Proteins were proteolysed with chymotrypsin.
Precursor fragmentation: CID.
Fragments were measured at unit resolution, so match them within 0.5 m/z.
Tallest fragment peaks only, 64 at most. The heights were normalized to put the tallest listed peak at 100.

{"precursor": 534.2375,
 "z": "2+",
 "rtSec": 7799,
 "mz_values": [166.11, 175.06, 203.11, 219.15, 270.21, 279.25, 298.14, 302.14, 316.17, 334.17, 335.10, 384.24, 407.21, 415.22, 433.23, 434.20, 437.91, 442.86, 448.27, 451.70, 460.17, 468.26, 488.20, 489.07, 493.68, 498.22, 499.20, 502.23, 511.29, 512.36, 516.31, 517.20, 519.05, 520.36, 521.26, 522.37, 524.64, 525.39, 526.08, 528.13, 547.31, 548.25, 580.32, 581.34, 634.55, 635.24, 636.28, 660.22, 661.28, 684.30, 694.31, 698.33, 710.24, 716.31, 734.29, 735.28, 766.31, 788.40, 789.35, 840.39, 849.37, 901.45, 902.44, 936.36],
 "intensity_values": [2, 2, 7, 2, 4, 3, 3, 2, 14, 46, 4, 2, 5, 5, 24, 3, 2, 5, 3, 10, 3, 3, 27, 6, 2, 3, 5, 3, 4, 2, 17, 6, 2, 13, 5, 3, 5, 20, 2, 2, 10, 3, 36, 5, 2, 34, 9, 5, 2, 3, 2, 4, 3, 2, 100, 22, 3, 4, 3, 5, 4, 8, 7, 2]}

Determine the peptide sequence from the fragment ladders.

For precursor m/z 534.2375 and charge 2+: neutral mass 1066.460 Da.

y ladder as read from the C-terminus, with water plus a proton (19.018) as the base:
y2 219.15: +200.13 = a gap that fits A + E, or L/I + S, or T + V (order open)
y3 334.17: +115.02 = D
y4 433.23: +99.06 = V
y5 580.32: +147.09 = F
y6 766.31: +185.99 = W
Delta (MH+ - last y): 301.16 = a gap that fits D + W (order open)

From a start of one proton (1.007), the b ions read from the N-terminal end:
b(n) 302.14: +301.13 = a gap that fits D + W (order open)
b(n) 488.20: +186.06 = W
b(n) 635.24: +147.04 = F
b(n) 734.29: +99.05 = V
b(n) 849.37: +115.08 = D
b(n) 936.36: +86.99 = S
Last b -> MH+ - H2O (whole peptide): 113.10 = L/I

Partial sequence: <gap 301.13>WFVDSL. Leu and Ile weigh the same, so both are written L.

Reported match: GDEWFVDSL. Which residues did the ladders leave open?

Gap 301.13 -> GDE (301.091)
Calculated mass 1066.461 Da; observed 1066.460 Da.

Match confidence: firm, 99%
Identified fragments: y2 219.15, b3 302.14, y3-H2O 316.17, y3 334.17, y4-H2O 415.22, y4 433.23, y4 isotope 434.20, a4 460.17, b4 488.20, b4 isotope 489.07, p-H2O++ 525.39, y5 580.32, y5 isotope 581.34, b5 635.24, b5 isotope 636.28, b6-H2O 716.31, b6 734.29, b6 isotope 735.28, y6 766.31, b7 849.37, b8 936.36